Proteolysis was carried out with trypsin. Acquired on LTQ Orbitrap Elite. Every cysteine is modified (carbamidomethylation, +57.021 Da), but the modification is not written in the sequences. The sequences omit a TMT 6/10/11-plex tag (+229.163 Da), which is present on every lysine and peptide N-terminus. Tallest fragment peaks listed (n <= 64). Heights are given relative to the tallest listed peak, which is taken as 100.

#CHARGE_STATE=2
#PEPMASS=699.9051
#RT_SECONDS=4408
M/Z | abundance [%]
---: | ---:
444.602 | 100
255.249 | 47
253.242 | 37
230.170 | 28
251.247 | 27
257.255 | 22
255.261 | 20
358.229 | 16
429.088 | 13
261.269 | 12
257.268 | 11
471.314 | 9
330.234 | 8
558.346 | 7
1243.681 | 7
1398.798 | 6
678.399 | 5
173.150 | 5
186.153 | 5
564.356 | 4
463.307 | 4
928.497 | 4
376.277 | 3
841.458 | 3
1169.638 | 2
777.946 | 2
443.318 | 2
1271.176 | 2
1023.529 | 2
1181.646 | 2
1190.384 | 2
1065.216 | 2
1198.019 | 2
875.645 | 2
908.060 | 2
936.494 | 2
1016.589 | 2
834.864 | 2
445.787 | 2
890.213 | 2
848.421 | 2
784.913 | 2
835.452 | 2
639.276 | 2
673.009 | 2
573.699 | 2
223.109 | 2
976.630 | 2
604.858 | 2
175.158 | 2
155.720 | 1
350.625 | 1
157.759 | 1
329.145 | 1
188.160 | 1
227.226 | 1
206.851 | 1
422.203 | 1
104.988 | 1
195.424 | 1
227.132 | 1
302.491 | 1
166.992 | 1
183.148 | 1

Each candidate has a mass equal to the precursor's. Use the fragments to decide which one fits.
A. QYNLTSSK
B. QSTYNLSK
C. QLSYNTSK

Choice C (QLSYNTSK).

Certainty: 99%
Fragment annotation:
ion	m/z
y1	376.28
y2	463.31
y3	564.36
y4	678.40
y5	841.46
y6	928.50
b1	358.23
b2	471.31
b3	558.35
b5	835.45
b6	936.49
b7	1023.53
a1	330.23
a2	443.32
precursor	1398.80
intact tag	230.17